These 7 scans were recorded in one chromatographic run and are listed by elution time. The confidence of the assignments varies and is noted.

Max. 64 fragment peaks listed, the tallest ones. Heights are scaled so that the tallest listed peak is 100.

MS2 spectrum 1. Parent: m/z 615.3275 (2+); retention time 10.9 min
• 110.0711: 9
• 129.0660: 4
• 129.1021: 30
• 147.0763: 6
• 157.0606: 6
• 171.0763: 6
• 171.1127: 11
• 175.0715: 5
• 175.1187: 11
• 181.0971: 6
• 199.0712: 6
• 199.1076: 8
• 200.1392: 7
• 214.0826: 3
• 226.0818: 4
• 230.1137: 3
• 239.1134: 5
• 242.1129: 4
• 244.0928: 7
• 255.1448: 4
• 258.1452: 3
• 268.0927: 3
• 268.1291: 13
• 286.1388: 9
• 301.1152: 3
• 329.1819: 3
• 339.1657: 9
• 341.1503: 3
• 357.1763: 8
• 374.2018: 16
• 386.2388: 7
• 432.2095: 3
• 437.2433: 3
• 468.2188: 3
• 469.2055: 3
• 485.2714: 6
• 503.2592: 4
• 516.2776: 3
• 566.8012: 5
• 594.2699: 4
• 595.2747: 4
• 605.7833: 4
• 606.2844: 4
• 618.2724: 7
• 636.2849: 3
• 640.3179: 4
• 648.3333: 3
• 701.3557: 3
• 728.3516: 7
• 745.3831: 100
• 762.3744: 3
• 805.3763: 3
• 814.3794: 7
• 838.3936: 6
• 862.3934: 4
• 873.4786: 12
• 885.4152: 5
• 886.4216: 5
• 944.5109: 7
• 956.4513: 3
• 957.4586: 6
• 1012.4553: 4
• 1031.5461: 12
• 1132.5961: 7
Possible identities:
1. PTSAKPSSTTPR, probability 99%
Formula: C51H88N16O19 | Mass error: -0.6 ppm | Bond coverage: 7 of 11 | Species: Homo sapiens
Marked peaks:
147.0763	internal SS-CO
157.0606	internal SS-H2O
171.1127	a2
175.0715	internal SS
175.1187	y1
181.0971	b2-H2O
199.1076	b2
200.1392	internal AK
255.1448	y2-NH3
258.1452	a3
268.1291	b3-H2O
286.1388	b3
329.1819	a4
339.1657	b4-H2O
357.1763	b4
437.2433	y8 2+
485.2714	b5
516.2776	y10 2+
566.8012	y11 2+
648.3333	y6
728.3516	y7-NH3
745.3831	y7
873.4786	y8
944.5109	y9
1031.5461	y10
1132.5961	y11

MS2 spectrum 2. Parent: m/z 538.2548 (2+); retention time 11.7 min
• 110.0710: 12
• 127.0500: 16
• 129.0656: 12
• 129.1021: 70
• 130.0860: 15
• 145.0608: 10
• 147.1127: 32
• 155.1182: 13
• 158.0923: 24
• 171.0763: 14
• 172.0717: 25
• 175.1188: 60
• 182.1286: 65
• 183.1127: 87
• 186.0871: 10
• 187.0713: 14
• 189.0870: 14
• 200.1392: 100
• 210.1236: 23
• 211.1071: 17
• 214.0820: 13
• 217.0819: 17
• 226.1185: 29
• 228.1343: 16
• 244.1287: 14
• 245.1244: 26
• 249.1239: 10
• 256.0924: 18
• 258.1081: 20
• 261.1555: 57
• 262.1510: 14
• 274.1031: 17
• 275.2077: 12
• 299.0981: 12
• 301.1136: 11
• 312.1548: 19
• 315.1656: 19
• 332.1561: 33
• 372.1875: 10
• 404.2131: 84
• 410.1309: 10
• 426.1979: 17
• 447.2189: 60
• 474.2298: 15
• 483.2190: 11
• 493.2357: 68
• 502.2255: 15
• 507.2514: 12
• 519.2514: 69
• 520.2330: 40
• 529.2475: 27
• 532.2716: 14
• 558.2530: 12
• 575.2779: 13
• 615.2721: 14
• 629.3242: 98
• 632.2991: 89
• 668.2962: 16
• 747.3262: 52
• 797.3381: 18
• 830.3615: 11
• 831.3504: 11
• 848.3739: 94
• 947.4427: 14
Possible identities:
1. QVTN(deam)GQGENK, probability 99%
Formula: C42H70N14O19 | Mass error: +0.8 ppm | Bond coverage: 8 of 9 | Species: Homo sapiens
Marked peaks:
129.1021	y1-H2O
130.0860	y1-NH3
147.1127	y1
158.0923	internal GQ-CO
186.0871	internal GQ
187.0713	internal GE
189.0870	internal TN(deam)-CO
200.1392	a2
210.1236	b2-H2O
211.1071	b2-NH3
217.0819	internal TN(deam)
228.1343	b2
244.1287	y2-NH3
256.0924	internal TN(deam)G-H2O
261.1555	y2
274.1031	internal TN(deam)G
301.1136	internal N(deam)GQ
312.1548	b3-NH3
372.1875	y3-H2O
426.1979	b4-H2O
447.2189	y4
474.2298	y9 2+
483.2190	b5-H2O
529.2475	parent-H2O 2+
558.2530	y5-NH3
575.2779	y5
615.2721	y6-NH3
632.2991	y6
668.2962	b7-H2O
747.3262	y7
797.3381	b8-H2O
830.3615	y8-H2O
831.3504	y8-NH3
848.3739	y8
947.4427	y9

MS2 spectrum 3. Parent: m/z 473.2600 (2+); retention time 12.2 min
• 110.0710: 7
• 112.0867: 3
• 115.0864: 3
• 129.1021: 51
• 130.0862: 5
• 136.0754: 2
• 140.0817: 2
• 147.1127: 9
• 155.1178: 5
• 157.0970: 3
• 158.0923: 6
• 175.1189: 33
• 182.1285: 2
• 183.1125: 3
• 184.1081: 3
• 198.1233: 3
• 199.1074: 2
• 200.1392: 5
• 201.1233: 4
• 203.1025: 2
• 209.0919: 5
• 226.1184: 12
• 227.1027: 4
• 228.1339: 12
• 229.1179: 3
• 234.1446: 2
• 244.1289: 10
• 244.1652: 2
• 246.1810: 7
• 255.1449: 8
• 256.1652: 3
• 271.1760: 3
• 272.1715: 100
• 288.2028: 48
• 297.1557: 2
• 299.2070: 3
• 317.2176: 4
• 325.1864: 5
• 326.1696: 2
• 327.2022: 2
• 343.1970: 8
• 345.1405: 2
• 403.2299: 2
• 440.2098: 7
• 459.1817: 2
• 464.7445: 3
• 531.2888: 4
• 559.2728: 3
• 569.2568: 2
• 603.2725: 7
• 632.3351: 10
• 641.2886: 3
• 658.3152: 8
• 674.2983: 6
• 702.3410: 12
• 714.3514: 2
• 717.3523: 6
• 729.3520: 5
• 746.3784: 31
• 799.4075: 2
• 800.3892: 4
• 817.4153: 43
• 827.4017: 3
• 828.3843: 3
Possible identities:
1. KANTQDLR, probability 99%
Formula: C38H68N14O14 | Mass error: +1.6 ppm | Bond coverage: 7 of 7 | Species: Homo sapiens
Marked peaks:
112.0867	immonium R-NH3
158.0923	y1-NH3
175.1189	y1
182.1285	b2-H2O
183.1125	b2-NH3
200.1392	b2
271.1760	y2-NH3
288.2028	y2
297.1557	b3-NH3
345.1405	internal TQD
403.2299	y3
459.1817	internal NTQD
464.7445	parent-NH3 2+
531.2888	y4
632.3351	y5
641.2886	b6-NH3
658.3152	b6
729.3520	y6-NH3
746.3784	y6
799.4075	y7-H2O
800.3892	y7-NH3
817.4153	y7

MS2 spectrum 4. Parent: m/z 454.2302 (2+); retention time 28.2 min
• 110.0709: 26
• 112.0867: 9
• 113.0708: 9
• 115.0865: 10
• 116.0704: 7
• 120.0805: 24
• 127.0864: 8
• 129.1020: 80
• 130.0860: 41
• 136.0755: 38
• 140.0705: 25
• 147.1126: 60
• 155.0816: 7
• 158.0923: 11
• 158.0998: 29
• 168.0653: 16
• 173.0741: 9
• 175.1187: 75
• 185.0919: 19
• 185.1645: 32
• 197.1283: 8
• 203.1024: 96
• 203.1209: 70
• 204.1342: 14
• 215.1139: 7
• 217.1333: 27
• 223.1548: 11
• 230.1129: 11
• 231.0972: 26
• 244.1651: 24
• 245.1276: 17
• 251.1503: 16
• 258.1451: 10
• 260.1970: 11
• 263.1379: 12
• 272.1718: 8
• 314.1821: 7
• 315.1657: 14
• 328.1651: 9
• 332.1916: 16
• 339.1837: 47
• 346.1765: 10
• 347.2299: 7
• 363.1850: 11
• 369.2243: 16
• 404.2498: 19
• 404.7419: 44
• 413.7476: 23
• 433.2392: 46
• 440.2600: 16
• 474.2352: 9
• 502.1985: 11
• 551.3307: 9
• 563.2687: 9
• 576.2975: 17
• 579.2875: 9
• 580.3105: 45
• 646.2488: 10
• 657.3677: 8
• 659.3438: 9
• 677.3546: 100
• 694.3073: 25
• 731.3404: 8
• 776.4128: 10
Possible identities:
1. MVTGN(deam)GSLK, probability 99%
Formula: C37H66N10O14S | Mass error: -2.4 ppm | Bond coverage: 6 of 8 | Species: Homo sapiens
Marked peaks:
129.1020	y1-H2O
130.0860	y1-NH3
147.1126	y1
203.1209	a2
258.1451	internal VTG
260.1970	y2
347.2299	y3
404.2498	y4
576.2975	y6
776.4128	y8

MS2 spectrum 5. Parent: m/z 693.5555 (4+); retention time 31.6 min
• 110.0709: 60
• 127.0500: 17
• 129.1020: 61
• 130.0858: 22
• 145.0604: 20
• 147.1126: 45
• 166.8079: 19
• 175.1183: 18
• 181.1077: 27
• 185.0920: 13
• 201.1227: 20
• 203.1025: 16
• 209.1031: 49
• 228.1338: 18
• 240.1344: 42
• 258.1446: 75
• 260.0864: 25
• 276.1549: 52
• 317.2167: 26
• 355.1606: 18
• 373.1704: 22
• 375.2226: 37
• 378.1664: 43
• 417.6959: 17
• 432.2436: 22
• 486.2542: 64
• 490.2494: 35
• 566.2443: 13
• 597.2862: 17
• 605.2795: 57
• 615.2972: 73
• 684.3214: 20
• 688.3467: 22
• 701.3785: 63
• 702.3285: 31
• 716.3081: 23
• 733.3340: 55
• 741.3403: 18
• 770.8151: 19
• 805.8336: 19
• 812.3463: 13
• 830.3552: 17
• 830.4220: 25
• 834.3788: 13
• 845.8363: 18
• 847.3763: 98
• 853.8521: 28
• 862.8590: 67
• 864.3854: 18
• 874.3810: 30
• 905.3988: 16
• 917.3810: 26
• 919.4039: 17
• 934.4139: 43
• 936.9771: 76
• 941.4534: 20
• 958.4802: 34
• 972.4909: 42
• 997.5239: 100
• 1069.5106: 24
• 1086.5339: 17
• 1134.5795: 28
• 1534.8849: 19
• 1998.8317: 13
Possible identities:
1. KEDLESGDGNNN(deam)QHANLSNQDDVEK, probability 30%
2. KEDLESGDGNN(deam)NQHANLSNQDDVEK, probability 25%
3. KEDLESGDGN(deam)NNQHANLSNQDDVEK, probability 25%
4. KEDLESGDGNNNQ(deam)HANLSNQDDVEK, probability 15%
The site of the modification is ambiguous.
Species: Homo sapiens
Marked peaks (top candidate):
110.0709	immonium H
127.0500	internal SG-H2O
129.1020	y1-H2O
130.0858	y1-NH3
145.0604	internal SG
147.1126	y1
181.1077	internal HA-CO
201.1227	internal LS
209.1031	internal HA
228.1338	internal NL
240.1344	b2-H2O
258.1446	b2
260.0864	internal SGD
276.1549	y2
355.1606	b3-H2O
373.1704	b3
375.2226	y3
486.2542	b4
490.2494	y4
597.2862	b5-H2O
605.2795	y5
615.2972	b5
684.3214	b6-H2O
702.3285	b6
716.3081	y6-NH3
733.3340	y6
741.3403	b7-H2O
805.8336	b15 2+
830.3552	y7-NH3
847.3763	y7
853.8521	b16-H2O 2+
862.8590	b16 2+
874.3810	b8
917.3810	y8-NH3
919.4039	b17 2+
934.4139	y8

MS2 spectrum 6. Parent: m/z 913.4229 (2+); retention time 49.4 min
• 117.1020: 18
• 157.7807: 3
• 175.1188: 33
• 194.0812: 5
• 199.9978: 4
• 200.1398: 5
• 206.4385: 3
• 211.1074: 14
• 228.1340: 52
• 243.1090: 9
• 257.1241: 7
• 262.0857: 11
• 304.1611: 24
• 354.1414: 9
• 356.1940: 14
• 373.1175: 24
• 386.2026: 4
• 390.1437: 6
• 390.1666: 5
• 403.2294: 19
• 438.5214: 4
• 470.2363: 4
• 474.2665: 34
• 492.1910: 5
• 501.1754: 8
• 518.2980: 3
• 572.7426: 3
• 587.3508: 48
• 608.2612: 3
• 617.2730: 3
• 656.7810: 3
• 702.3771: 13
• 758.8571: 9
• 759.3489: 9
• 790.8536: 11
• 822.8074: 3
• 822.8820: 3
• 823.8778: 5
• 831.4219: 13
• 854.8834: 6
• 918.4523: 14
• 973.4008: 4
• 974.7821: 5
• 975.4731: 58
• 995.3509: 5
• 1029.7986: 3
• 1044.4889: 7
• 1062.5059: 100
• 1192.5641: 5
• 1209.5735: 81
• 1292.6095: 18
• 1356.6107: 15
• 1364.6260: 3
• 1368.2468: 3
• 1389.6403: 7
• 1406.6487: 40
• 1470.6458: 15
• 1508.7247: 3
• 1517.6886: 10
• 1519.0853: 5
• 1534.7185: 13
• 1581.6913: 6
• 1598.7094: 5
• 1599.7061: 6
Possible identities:
1. VQQNM(ox)FSGSEDIAVER, probability 99%
Formula: C75H120N22O29S | Mass error: +0.0 ppm | Bond coverage: 14 of 15 | Species: Homo sapiens
Marked peaks:
175.1188	y1
200.1398	a2
211.1074	b2-NH3
228.1340	b2
243.1090	internal QN
257.1241	internal QQ
262.0857	internal NM(ox)
304.1611	y2
356.1940	b3
386.2026	y3-NH3
390.1437	internal QNM(ox)
403.2294	y3
470.2363	b4
474.2665	y4
587.3508	y5
617.2730	b5
702.3771	y6
790.8536	y14-H2O 2+
831.4219	y7
854.8834	y15-H2O 2+
918.4523	y8
975.4731	y9
1044.4889	y10-H2O
1062.5059	y10
1209.5735	y11
1292.6095	y12-CH4SO
1356.6107	y12
1406.6487	y13-CH4SO
1470.6458	y13
1534.7185	y14-CH4SO
1581.6913	y14-NH3
1598.7094	y14
1599.7061	y14 13C

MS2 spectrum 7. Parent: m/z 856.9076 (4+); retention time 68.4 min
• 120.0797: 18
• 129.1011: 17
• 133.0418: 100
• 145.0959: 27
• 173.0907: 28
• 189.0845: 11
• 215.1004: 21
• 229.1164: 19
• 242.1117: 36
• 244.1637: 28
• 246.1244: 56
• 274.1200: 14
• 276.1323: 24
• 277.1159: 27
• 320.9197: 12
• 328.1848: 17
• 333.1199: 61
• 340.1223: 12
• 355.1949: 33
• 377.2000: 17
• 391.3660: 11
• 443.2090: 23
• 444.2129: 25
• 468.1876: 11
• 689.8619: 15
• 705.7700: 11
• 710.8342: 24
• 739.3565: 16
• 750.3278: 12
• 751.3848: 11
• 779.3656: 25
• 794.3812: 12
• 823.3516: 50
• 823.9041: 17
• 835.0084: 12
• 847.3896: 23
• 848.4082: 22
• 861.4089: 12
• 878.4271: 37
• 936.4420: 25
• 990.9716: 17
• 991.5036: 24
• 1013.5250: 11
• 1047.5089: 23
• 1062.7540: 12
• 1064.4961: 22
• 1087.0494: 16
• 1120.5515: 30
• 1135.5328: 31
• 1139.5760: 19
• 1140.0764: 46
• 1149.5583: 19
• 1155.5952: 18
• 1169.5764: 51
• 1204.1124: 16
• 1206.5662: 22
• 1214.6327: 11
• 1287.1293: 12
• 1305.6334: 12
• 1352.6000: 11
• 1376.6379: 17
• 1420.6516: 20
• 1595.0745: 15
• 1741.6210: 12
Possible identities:
1. TAC(cam)IQSENN(deam)GAALLSAHVGHSVAAQISNNMTEK, probability 65%
2. TAC(cam)IQSEN(deam)NGAALLSAHVGHSVAAQISNNMTEK, probability 15%
3. TAC(cam)IQ(deam)SENNGAALLSAHVGHSVAAQISNNMTEK, probability 5%
4. something unlisted, probability 15%
The site of the modification is ambiguous.
Species: Homo sapiens
Marked peaks (top candidate):
129.1011	y1-H2O
133.0418	immonium C(cam)
145.0959	a2
173.0907	b2
333.1199	b3
377.2000	y3
823.3516	y7
936.4420	y8
990.9716	y19 2+
1047.5089	y20 2+
1064.4961	y9
1135.5328	y10
1139.5760	y22 2+
1140.0764	y22 2+ 13C
1206.5662	y11
1305.6334	y12

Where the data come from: The biological source of the sample is Homo sapiens. Conditions of this sample: clinical group: histologically normal; time: adult; material: ovary; extract: SDS-PAGE gel protein fractionation; method: gel fractionation, LTQ Orbitrap Elite; fraction: 06. Proteins were subjected to digestion with trypsin. Fragmented by HCD.